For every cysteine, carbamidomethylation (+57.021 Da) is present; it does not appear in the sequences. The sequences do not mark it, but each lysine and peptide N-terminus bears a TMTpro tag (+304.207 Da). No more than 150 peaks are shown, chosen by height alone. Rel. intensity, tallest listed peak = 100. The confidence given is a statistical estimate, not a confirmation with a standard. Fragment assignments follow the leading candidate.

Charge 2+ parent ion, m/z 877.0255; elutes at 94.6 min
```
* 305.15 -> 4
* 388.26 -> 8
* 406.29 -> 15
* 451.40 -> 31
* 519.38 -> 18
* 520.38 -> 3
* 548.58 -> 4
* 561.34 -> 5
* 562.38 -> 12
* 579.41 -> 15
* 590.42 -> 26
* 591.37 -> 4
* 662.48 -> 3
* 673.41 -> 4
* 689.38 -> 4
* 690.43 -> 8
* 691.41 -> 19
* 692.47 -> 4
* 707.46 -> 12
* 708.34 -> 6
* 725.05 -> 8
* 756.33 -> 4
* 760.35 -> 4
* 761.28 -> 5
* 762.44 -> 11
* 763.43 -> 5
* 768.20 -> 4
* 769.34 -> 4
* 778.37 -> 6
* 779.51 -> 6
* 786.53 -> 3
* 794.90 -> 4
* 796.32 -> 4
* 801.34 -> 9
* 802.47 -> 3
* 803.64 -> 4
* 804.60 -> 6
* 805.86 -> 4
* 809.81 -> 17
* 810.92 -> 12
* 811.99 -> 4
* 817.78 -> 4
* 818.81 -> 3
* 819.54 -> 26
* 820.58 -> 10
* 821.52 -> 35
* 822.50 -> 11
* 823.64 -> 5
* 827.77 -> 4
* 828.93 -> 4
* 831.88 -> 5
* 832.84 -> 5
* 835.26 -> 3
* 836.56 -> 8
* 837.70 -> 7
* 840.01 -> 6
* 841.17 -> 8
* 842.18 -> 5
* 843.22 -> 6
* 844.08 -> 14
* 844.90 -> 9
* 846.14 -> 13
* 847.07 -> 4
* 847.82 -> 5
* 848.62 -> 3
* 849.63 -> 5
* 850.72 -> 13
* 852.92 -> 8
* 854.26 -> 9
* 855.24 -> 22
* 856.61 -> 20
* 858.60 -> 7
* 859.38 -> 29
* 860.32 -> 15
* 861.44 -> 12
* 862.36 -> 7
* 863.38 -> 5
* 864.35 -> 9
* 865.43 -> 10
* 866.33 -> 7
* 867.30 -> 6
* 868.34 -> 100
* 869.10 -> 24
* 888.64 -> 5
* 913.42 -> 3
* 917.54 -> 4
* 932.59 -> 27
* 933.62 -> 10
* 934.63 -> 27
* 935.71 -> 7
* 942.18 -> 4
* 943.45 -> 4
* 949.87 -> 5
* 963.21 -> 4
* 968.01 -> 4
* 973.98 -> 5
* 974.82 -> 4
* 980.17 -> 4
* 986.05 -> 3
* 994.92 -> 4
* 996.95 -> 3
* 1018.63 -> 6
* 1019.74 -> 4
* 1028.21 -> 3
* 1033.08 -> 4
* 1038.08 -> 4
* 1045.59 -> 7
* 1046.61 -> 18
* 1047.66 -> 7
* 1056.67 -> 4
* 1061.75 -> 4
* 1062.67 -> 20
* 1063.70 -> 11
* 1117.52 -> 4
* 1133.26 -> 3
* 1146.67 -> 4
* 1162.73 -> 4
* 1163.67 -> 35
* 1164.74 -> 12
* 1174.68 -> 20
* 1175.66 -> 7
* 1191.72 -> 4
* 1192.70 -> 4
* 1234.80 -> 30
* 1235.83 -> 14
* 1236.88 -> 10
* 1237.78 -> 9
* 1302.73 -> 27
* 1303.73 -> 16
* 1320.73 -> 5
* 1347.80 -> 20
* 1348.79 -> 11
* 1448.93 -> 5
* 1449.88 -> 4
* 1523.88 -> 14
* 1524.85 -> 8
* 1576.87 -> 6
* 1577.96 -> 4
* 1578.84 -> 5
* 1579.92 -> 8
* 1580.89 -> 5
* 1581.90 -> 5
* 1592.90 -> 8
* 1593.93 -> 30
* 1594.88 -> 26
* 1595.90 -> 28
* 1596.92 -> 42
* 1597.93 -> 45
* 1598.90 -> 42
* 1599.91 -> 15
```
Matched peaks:
451.40 y1
579.41 y2
707.46 y3
821.52 y4
934.63 y5
1062.67 y6
1163.67 y7
1234.80 y8
1347.80 y9
406.29 b1
519.38 b2
590.42 b3
691.41 b4
819.54 b5
932.59 b6
1046.61 b7
1174.68 b8
1302.73 b9
690.43 y3-17
917.54 y5-17
1045.59 y6-17
673.41 b4-18
1018.63 a7
562.38 a3 or y2-17
868.34 parent-18^2+
520.38 b2 13C
591.37 b3 13C
692.47 b4 13C
708.34 y3 13C
820.58 b5 13C
822.50 y4 13C
933.62 b6 13C
935.71 y5 13C
1047.66 b7 13C
1063.70 y6 13C
1164.74 y7 13C
1175.66 b8 13C
1235.83 y8 13C
1303.73 b9 13C
1348.79 y9 13C
Best candidate: TLATQLNQQK
Conf.: 99%
PTMs: only the fixed ones | Calculated mass: 1752.0391 Da | Error: -1.5 ppm | Bond coverage: 9 of 9 | Organism: Homo sapiens | Residues the ladder does not order: none

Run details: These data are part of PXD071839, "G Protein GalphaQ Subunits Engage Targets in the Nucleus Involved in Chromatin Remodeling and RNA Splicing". Derived from Homo sapiens. The digest was prepared with trypsin. Acquisition: CID on Orbitrap Fusion. Fragments were measured at unit resolution, so match them within 0.5 m/z.